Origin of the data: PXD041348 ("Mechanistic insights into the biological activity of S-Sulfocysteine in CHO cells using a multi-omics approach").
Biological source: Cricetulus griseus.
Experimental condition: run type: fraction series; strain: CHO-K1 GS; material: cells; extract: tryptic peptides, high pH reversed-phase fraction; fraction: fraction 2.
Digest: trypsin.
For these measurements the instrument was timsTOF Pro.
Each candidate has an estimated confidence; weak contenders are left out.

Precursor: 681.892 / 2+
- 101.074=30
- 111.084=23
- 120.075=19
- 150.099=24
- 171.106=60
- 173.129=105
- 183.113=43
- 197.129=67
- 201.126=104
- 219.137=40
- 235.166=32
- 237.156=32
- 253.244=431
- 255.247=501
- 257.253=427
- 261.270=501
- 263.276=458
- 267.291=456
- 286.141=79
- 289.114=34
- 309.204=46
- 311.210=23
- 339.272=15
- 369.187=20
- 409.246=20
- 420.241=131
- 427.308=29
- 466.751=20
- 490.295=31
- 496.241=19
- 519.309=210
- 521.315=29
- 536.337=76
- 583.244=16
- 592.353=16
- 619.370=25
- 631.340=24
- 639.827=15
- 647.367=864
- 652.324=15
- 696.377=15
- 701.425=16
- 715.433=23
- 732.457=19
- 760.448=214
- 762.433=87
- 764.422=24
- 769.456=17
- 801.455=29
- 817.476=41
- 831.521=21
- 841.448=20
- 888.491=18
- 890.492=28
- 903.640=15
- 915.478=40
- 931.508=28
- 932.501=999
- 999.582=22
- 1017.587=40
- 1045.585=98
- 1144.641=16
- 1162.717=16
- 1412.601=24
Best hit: (+304.21)-DVQIGDIVTV
Conf.: 99%
PTMs: a TMTpro tag on the N-terminus | Monoisotopic mass: 1361.7727 Da | Share of listed intensity explained: 42% | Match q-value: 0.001 | Termini: one end was not made by the enzyme | Residues whose order the peaks leave open: T9-V10
Ion assignments:
- 101.074=30 "?"
- 111.084=23 "?"
- 120.075=19 "?"
- 150.099=24 "?"
- 171.106=60 "?"
- 173.129=105 "?"
- 183.113=43 "?"
- 197.129=67 "?"
- 201.126=104 "y2-H2O"
- 219.137=40 "y2"
- 235.166=32 "?"
- 237.156=32 "?"
- 253.244=431 "?"
- 255.247=501 "?"
- 257.253=427 "?"
- 261.270=501 "?"
- 263.276=458 "?"
- 267.291=456 "?"
- 286.141=79 "int(IGD)"
- 289.114=34 "?"
- 309.204=46 "?"
- 311.210=23 "?"
- 339.272=15 "?"
- 369.187=20 "?"
- 409.246=20 "?"
- 420.241=131 "b1"
- 427.308=29 "?"
- 466.751=20 "?"
- 490.295=31 "?"
- 496.241=19 "?"
- 519.309=210 "b2"
- 521.315=29 "?"
- 536.337=76 "?"
- 583.244=16 "?"
- 592.353=16 "?"
- 619.370=25 "a3"
- 631.340=24 "?"
- 639.827=15 "?"
- 647.367=864 "b3"
- 652.324=15 "?"
- 696.377=15 "?"
- 701.425=16 "?"
- 715.433=23 "?"
- 732.457=19 "a4"
- 760.448=214 "b4"
- 762.433=87 "?"
- 764.422=24 "?"
- 769.456=17 "?"
- 801.455=29 "?"
- 817.476=41 "b5"
- 831.521=21 "?"
- 841.448=20 "?"
- 888.491=18 "?"
- 890.492=28 "?"
- 903.640=15 "?"
- 915.478=40 "b6-NH3"
- 931.508=28 "?"
- 932.501=999 "b6"
- 999.582=22 "?"
- 1017.587=40 "a7"
- 1045.585=98 "b7"
- 1144.641=16 "?"
- 1162.717=16 "?"
- 1412.601=24 "?"